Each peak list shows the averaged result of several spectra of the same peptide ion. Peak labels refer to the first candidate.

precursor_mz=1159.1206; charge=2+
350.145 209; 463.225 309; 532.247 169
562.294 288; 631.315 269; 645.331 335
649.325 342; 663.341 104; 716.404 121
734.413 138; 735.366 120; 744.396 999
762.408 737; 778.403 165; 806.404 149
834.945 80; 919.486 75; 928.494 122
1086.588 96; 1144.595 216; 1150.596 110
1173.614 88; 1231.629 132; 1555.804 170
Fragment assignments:
  735.366 y6
  806.404 y7 +A
  919.486 y8 +I
  1144.595 y11 +PGA
  1231.629 y12 +S
  1555.804 y15 +PVQ
  778.403 y15^2
  834.945 y16^2 +L
  350.145 b2 +YW
  463.225 b3 +I
  562.294 b4 +V
  649.325 b5 +S
  762.408 b6 +L
  1086.588 b9 +PVQ
  1173.614 b10 +S
  631.315 b5-18
  744.396 b6-18
  734.413 a6
  1150.596 parent-17^2
Best match: YWIVSLPVQSPGAIASSLWSR
P(correct): 99%
PTMs: none
Elemental formula: C109H165N27O29
Matched intensity: 85%
Bond coverage: 10 of 20

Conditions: Species of origin: Zea mays. Acquired with CID fragmentation.